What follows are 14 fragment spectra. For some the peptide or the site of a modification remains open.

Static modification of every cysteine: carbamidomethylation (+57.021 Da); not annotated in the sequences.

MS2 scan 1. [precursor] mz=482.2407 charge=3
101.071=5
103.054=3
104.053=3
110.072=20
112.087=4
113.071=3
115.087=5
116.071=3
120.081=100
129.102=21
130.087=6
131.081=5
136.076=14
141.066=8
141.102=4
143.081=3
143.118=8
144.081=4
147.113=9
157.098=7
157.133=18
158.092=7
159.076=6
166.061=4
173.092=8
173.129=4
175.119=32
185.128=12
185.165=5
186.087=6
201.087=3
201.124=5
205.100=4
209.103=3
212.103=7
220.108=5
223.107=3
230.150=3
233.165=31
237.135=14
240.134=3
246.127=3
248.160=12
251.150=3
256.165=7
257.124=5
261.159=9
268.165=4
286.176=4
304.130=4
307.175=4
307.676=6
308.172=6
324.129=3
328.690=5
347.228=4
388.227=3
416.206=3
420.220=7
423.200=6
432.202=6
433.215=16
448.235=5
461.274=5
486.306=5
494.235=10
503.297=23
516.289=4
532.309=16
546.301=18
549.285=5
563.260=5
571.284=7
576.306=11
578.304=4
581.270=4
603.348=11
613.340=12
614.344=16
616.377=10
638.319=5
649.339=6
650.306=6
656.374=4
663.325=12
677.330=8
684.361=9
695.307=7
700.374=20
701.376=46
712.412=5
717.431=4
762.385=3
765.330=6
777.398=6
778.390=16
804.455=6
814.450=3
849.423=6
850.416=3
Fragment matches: 110.07 is immonium H, 116.07 is y2-17^2+, 120.08 is immonium F, 129.10 is y1-18, 130.09 is y1-17, 147.11 is y1, 212.10 is b4^2+, 230.15 is y2-18, 237.14 is b2, 248.16 is y2, 257.12 is int AAN, 308.17 is b3, 324.13 is int HAD, 347.23 is y3, 423.20 is b4, 461.27 is y4, 494.24 is b5, 532.31 is y5, 563.26 is b6-18, 581.27 is b6, 603.35 is y6, 695.31 is b7
Putative peptide: VHADASNFAANVTK (very likely, 90%)
Matched intensity: 31%; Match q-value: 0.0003

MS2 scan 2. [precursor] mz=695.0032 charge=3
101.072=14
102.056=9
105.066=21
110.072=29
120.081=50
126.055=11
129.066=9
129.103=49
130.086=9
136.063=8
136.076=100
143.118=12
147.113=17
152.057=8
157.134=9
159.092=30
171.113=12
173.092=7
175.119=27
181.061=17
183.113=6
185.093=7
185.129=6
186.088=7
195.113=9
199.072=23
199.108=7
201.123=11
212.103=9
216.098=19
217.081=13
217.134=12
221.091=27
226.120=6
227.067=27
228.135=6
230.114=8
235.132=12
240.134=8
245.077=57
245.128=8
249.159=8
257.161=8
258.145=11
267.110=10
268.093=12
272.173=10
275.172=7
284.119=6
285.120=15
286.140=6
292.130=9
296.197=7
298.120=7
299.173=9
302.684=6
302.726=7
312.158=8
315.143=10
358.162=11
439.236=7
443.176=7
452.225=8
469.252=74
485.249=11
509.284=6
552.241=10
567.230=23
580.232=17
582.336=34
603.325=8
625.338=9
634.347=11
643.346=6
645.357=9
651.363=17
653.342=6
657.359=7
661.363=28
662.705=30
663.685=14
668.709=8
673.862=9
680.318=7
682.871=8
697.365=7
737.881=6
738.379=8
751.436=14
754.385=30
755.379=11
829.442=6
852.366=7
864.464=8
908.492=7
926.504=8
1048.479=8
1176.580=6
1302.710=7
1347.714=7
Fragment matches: 101.07 is immonium Q, 102.06 is immonium E, 129.10 is y1-18, 130.09 is y1-17, 147.11 is y1, 199.07 is b2-17, 216.10 is b2, 257.16 is y2-18, 258.15 is y2-17, 275.17 is y2, 285.12 is b3-98, 625.34 is b6-98, 643.35 is y5-18, 661.36 is y5, 737.88 is y12^2+, 738.38 is y12^2+ 13C, 1048.48 is y8, 1176.58 is y9
Putative peptide: SQS[+79.9663]LINAIKEEEEEKQK (very likely, 90%)
Matched intensity: 18%; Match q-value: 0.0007

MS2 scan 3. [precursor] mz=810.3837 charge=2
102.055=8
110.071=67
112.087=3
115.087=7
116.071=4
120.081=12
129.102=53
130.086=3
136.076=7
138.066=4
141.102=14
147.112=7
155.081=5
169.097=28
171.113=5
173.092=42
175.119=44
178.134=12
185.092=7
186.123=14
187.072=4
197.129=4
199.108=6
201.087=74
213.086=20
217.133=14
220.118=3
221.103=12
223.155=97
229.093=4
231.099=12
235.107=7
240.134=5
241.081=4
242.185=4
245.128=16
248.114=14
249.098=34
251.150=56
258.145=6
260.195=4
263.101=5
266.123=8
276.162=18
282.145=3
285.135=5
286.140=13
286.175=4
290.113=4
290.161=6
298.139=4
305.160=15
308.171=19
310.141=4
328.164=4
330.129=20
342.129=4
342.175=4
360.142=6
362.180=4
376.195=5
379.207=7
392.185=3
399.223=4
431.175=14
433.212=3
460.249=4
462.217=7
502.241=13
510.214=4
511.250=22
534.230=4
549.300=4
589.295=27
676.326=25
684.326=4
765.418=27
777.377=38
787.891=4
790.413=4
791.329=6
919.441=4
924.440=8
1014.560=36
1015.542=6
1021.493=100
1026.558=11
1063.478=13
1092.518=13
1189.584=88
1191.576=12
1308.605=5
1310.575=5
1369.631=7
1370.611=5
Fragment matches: 102.06 is immonium E, 112.09 is immonium R-17, 120.08 is immonium F, 173.09 is a2, 175.12 is y1, 201.09 is b2, 276.16 is y2, 286.14 is int TSP, 330.13 is b3, 342.13 is int EET-18, 360.14 is int EET, 431.18 is b4, 502.24 is y9-18^2+, 510.21 is b5-18, 511.25 is y9^2+, 589.30 is y5, 676.33 is y6, 777.38 is y7, 924.44 is y8, 1021.49 is y9, 1092.52 is y10, 1189.58 is y11
Putative peptide: AEETPAPFTSPSETR (near certain, 99%)
Matched intensity: 41%; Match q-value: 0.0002

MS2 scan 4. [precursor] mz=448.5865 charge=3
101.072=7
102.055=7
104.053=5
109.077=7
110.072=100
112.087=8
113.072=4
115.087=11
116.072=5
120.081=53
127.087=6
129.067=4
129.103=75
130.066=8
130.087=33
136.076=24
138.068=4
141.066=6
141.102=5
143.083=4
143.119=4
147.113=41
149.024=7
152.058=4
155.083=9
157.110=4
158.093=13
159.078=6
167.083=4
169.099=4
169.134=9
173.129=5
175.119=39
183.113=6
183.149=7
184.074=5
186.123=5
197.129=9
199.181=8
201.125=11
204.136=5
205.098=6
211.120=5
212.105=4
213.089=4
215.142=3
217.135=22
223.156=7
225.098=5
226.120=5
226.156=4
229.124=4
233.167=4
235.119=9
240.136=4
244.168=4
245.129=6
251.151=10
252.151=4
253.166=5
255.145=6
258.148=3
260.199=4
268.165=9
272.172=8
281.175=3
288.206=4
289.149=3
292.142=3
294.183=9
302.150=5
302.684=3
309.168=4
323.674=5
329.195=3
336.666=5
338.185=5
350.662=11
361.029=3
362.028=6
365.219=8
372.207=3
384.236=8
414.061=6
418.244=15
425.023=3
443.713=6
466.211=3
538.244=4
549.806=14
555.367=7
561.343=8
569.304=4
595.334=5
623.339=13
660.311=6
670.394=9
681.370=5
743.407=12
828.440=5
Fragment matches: 112.09 is immonium R-17, 120.08 is immonium F, 127.09 is b2-17^2+, 129.10 is y1-18, 130.09 is y1-17, 147.11 is y1, 183.11 is y3^2+, 253.17 is b2-17, 281.18 is y5^2+, 294.18 is y2, 365.22 is y3, 384.24 is b3, 561.34 is y5, 595.33 is b5
Putative peptide: IRNPNTSPVAFK (near certain, 99%)
Matched intensity: 29%; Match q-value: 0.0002

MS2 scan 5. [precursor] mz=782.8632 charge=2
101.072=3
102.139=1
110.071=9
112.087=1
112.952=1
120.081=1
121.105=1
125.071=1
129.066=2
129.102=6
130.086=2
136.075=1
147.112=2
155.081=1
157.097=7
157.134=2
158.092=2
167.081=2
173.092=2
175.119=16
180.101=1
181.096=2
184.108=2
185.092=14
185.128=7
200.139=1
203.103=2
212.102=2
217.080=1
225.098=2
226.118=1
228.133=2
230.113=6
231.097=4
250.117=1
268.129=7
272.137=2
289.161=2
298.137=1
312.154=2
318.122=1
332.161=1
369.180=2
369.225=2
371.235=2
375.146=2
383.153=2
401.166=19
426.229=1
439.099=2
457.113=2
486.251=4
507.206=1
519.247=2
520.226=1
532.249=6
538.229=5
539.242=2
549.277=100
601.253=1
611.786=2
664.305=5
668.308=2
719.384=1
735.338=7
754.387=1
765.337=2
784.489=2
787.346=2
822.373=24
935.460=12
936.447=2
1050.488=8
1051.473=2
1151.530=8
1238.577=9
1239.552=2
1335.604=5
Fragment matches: 101.07 is a2, 112.09 is immonium R-17, 129.07 is b2, 136.08 is immonium Y, 155.08 is int AT-18, 157.10 is int PS-28, 158.09 is y1-17, 167.08 is int PS-18, 173.09 is int AT, 175.12 is y1, 185.09 is int PS, 212.10 is b3-18, 217.08 is int TD, 230.11 is b3, 272.14 is y2-17, 289.16 is y2, 401.17 is int PSTD, 532.25 is y4-17, 549.28 is y4, 664.31 is y5, 668.31 is y12^2+, 735.34 is y6, 822.37 is y7, 935.46 is y8, 1050.49 is y9, 1151.53 is y10, 1238.58 is y11, 1335.60 is y12
Putative peptide: GATPSTDLSADPYNR (near certain, 99%)
Matched intensity: 70%; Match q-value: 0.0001

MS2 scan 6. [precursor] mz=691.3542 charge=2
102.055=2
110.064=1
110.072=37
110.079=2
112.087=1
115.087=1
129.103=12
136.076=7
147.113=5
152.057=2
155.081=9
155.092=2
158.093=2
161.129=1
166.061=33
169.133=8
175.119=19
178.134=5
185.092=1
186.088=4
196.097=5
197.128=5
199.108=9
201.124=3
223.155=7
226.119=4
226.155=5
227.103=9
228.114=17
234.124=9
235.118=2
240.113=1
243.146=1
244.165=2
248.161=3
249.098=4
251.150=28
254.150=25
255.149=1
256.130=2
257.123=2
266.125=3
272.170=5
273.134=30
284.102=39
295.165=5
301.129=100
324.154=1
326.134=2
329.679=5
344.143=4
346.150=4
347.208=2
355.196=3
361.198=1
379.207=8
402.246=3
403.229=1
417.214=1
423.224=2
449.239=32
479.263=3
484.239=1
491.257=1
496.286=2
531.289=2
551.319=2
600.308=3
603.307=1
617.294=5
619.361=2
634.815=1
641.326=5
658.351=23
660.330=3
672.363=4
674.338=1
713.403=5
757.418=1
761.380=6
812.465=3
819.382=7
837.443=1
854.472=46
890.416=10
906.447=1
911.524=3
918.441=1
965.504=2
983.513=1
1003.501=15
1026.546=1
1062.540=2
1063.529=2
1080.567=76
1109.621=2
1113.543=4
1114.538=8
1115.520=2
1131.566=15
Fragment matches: 102.06 is immonium E, 110.07 is immonium H, 112.09 is immonium R-17, 158.09 is y1-17, 175.12 is y1, 223.16 is a2, 251.15 is b2, 361.20 is b3-18, 379.21 is b3, 402.25 is y3, 417.21 is b7-18^2+, 531.29 is y4, 634.82 is y10^2+, 660.33 is y5, 761.38 is y6, 890.42 is y7, 1003.50 is y8, 1113.54 is y9-18, 1114.54 is y9-17, 1131.57 is y9
Putative peptide: LHQLETEENIR (near certain, 99%)
Matched intensity: 21%; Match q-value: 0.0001

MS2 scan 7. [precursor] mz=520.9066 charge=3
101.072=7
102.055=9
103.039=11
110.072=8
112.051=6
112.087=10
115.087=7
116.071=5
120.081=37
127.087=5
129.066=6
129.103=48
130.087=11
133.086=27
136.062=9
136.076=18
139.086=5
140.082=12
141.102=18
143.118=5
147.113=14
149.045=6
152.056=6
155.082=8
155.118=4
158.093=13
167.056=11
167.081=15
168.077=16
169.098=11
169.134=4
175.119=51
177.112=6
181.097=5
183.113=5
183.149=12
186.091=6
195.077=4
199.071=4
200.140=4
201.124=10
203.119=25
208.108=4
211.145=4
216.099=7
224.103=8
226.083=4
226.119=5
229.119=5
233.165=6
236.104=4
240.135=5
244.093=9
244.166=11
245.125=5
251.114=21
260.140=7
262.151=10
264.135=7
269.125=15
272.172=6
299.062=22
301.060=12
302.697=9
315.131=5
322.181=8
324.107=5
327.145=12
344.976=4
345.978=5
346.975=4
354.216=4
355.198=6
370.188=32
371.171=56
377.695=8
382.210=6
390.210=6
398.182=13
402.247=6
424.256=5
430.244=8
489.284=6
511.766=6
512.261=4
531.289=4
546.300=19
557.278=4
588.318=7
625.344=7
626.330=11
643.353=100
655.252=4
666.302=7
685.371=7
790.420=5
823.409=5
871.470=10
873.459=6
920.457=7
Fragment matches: 102.06 is immonium E, 112.09 is immonium R-17, 158.09 is y1-17, 175.12 is y1, 216.10 is a2, 226.08 is b2-18, 244.09 is b2, 315.13 is b3, 377.70 is y8-98^2+, 402.25 is y4, 531.29 is y5, 588.32 is y6, 685.37 is y7
Putative peptide: NEAPLPSS[+79.9663]PGEGLGR (likely, 80%); else NEAPLPS[+79.9663]SPGEGLGR (long shot, 10%)
Too few site-determining ions to place the modification firmly.

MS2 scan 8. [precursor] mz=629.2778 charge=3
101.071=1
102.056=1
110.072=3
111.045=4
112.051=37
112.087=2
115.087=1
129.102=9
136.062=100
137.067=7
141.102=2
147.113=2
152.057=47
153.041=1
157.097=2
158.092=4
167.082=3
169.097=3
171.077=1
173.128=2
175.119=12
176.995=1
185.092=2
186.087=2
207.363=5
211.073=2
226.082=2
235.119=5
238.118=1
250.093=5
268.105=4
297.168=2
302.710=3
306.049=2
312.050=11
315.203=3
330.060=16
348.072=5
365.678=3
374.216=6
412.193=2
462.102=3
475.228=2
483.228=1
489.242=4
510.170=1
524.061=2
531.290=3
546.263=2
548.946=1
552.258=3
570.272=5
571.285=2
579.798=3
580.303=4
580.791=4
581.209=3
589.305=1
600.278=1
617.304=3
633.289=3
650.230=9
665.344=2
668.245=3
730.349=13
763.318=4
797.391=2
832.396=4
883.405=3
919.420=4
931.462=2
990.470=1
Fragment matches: 110.07 is immonium H, 112.09 is immonium R-17, 158.09 is y1-17, 175.12 is y1, 365.68 is b6^2+, 633.29 is b5, 730.35 is b6, 990.47 is b8
Putative peptide: FNPHHPYPGGGGGSSMMR (toss-up, 60%)

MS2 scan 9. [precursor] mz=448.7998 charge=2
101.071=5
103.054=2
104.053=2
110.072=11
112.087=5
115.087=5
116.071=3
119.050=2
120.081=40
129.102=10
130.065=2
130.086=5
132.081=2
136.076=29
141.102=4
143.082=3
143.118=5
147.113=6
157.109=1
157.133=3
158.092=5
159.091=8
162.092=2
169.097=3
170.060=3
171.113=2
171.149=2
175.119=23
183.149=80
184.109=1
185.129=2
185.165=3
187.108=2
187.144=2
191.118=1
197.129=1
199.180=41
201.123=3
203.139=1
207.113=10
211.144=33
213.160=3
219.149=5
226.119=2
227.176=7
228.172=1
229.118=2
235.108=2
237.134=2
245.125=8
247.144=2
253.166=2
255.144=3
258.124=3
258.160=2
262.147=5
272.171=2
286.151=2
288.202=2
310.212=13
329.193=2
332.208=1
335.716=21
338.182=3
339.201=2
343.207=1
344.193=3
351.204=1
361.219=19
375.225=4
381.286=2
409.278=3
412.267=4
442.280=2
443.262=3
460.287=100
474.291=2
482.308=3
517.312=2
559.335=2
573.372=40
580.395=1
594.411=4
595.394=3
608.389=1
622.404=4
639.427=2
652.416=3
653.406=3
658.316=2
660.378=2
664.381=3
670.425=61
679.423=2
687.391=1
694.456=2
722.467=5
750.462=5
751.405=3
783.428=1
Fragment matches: 112.09 is immonium R-17, 157.11 is y1-18, 158.09 is y1-17, 169.10 is int VS-18, 175.12 is y1, 183.15 is int LP-28, 185.17 is int IV-28, 187.11 is int VS, 199.18 is a2, 211.14 is int LP, 213.16 is int IV, 227.18 is b2, 245.13 is y2-17, 310.21 is int PIV, 335.72 is y6^2+, 343.21 is y3-18, 344.19 is y3-17, 361.22 is y3, 409.28 is int PIVV, 442.28 is y4-18, 443.26 is y4-17, 460.29 is y4, 573.37 is y5, 652.42 is y6-18, 670.43 is y6
Putative peptide: LLPIVVSR (near certain, 99%)
Matched intensity: 63%; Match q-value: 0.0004

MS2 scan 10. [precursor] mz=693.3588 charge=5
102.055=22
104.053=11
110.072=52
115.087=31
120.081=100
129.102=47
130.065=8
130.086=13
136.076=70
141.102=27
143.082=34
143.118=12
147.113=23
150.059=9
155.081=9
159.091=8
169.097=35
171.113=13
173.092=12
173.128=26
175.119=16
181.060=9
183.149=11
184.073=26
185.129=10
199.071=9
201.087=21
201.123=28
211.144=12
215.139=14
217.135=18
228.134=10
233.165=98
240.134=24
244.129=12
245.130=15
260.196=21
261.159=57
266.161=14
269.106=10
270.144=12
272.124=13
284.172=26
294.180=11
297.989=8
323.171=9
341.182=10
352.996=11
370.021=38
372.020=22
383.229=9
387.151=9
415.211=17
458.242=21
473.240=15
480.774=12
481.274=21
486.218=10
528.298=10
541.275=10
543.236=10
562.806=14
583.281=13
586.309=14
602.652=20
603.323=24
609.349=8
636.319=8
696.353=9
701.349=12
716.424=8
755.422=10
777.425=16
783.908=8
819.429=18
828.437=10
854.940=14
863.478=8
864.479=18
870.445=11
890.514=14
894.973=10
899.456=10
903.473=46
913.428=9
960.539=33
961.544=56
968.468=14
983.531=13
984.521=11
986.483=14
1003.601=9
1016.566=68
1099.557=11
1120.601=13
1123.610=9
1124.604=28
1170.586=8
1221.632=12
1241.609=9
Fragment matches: 102.06 is immonium E, 104.05 is immonium M, 110.07 is immonium H, 115.09 is a2, 129.10 is y1-18, 130.09 is y1-17, 143.08 is b2, 147.11 is y1, 240.13 is int PAA, 244.13 is a3, 266.16 is y2-18, 272.12 is b3, 284.17 is y2, 341.18 is int PAAT, 387.15 is b4, 415.21 is y3, 528.30 is y4, 541.28 is b11-18^2+, 543.24 is b6, 602.65 is y16^3+, 755.42 is y6, 783.91 is y13^2+, 819.43 is y14^2+, 854.94 is y15^2+, 870.45 is y7, 894.97 is y16-17^2+, 899.46 is b9, 903.47 is y16^2+, 968.47 is b10-18, 983.53 is y8, 986.48 is b10, 1099.56 is b11, 1120.60 is y9, 1170.59 is b12, 1221.63 is y10
Putative peptide: AAEDGVDKLSIAAESSIPAATMLTHLDNIIMHK (near certain, 99%)
Matched intensity: 32%; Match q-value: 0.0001

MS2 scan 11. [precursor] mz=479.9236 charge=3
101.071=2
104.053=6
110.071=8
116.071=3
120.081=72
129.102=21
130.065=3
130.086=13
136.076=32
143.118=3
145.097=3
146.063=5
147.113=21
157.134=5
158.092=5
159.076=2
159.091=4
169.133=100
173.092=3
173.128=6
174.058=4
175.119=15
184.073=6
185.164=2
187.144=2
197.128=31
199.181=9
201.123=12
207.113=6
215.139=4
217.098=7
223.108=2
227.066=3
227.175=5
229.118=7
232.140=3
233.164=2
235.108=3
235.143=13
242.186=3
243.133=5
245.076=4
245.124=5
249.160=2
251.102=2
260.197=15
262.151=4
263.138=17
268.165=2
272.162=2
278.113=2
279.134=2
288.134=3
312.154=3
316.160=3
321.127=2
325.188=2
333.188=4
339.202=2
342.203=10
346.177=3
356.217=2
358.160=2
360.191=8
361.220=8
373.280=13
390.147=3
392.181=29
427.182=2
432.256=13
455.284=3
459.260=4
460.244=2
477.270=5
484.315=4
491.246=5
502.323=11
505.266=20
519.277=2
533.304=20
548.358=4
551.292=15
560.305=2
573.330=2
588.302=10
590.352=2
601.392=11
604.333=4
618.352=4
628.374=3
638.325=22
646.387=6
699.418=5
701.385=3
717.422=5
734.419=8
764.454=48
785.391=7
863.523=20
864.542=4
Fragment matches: 136.08 is immonium Y, 158.09 is y1-17, 175.12 is y1, 227.07 is b2-18, 245.08 is b2, 245.12 is y2-17, 262.15 is y2, 358.16 is b3, 361.22 is y3, 432.26 is y4, 533.30 is y5, 628.37 is y6-18, 646.39 is y6, 699.42 is y7-18, 717.42 is y7
Putative peptide: EDIYSLALTAVSR (very likely, 90%)
Matched intensity: 14%; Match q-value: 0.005

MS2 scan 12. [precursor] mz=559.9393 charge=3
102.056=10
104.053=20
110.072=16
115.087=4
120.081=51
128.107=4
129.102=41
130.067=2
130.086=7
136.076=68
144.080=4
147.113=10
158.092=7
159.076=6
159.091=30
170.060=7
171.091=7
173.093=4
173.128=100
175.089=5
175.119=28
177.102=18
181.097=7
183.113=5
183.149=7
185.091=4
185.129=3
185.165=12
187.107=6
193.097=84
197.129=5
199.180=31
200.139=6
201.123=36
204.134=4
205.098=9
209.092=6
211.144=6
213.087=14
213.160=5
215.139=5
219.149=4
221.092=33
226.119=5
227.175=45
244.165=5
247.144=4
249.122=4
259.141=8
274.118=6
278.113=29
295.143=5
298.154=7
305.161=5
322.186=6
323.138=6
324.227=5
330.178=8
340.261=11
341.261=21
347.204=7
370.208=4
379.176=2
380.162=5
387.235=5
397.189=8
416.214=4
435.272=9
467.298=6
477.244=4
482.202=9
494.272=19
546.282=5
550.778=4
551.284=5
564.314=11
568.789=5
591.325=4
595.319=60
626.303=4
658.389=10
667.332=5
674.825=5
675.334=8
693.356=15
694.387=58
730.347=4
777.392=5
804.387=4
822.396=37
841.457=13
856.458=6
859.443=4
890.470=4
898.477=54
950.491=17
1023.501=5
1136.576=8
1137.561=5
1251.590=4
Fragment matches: 102.06 is immonium E, 120.08 is immonium F, 158.09 is y1-17, 159.09 is immonium W, 173.13 is a2, 175.12 is y1, 183.11 is b2-18, 201.12 is b2, 305.16 is y2-17, 322.19 is y2, 435.27 is y3, 564.31 is y4, 568.79 is y8^2+, 626.30 is y9^2+, 674.83 is y10^2+, 693.36 is y5, 730.35 is y11-18^2+, 804.39 is y6-18, 822.40 is y6, 950.49 is y7, 1136.58 is y8, 1251.59 is y9
Putative peptide: SLEPDWKEEEIFR (near certain, 99%)
Matched intensity: 29%; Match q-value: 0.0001

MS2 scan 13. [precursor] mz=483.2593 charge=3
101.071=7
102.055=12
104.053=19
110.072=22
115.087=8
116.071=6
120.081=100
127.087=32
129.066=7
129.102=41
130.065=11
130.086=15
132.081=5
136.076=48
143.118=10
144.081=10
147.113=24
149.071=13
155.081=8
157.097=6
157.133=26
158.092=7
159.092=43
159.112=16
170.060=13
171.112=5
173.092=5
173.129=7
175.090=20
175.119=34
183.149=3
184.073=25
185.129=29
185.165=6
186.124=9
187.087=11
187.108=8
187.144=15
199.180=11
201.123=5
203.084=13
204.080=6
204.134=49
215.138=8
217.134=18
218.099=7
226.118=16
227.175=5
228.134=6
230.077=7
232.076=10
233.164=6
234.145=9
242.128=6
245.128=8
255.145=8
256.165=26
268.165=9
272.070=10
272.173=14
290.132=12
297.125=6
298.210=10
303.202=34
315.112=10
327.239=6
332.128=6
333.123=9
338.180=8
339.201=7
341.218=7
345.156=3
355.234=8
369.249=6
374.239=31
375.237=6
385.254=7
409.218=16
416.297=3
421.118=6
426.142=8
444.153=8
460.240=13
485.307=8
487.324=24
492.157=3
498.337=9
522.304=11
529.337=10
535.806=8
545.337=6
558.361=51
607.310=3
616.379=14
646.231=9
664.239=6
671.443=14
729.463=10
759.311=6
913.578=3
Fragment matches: 102.06 is immonium E, 104.05 is immonium M, 129.10 is y1-18, 130.09 is y1-17, 147.11 is y1, 175.09 is a2, 186.12 is y2-18, 187.11 is y2-17, 203.08 is b2, 204.13 is y2, 228.13 is int AVG, 256.17 is int ALA, 298.21 is int LIA, 303.20 is y3, 315.11 is int CAT-18, 332.13 is b3, 333.12 is int CAT, 341.22 is int LAVG, 355.23 is int ALAV, 369.25 is int IALA, 374.24 is y4, 421.12 is int MEC, 487.32 is y5, 492.16 is b4, 558.36 is y6, 646.23 is b6-18, 664.24 is b6, 671.44 is y7, 759.31 is b7-18
Putative peptide: AMECATLIALAVGK (near certain, 99%)
Matched intensity: 35%; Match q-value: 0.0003

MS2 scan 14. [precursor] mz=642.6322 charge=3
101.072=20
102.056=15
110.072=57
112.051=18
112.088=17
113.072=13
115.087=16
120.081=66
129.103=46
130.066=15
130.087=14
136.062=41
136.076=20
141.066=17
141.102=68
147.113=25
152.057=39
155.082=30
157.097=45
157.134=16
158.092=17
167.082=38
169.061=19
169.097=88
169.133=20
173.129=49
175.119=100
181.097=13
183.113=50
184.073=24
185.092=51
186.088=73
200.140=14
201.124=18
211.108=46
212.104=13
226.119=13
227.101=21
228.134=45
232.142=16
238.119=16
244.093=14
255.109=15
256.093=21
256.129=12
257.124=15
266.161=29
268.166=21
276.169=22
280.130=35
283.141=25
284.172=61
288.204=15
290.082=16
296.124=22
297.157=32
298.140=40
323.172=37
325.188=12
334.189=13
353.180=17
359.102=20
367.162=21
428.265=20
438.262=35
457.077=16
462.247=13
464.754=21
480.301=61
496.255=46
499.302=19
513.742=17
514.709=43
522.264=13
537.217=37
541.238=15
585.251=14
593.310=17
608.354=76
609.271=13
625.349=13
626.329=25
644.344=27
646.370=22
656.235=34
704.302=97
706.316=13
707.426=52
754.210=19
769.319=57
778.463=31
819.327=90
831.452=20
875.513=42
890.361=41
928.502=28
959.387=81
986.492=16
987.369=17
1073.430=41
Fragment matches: 102.06 is immonium E, 110.07 is immonium H, 129.10 is y1-18, 130.09 is y1-17, 147.11 is y1, 226.12 is int GAP, 228.13 is int AVG, 238.12 is int SPA-18, 256.13 is int SPA, 266.16 is y2-18, 268.17 is int PAV, 276.17 is y5^2+, 280.13 is int PEA-18, 284.17 is y2, 290.08 is b2, 298.14 is int PEA, 325.19 is int PAVG, 334.19 is int PVH, 359.10 is b3-98, 438.26 is y9^2+, 457.08 is b3, 480.30 is y4, 608.35 is y6, 656.24 is b6-98, 707.43 is y7, 754.21 is b6, 769.32 is b7-98, 778.46 is y8, 875.51 is y9
Putative peptide: CES[+79.9663]PEALPSPAVGAPVHK (near certain, 99%)
Matched intensity: 30%; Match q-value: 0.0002

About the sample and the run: Origin (species): Neurospora crassa. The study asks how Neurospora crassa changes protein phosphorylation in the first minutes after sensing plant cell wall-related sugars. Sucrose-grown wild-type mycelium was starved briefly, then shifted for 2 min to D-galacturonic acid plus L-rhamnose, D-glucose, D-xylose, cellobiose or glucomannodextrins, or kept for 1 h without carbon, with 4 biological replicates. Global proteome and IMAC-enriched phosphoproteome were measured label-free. The proteins had been digested by trypsin. MS used: Q Exactive.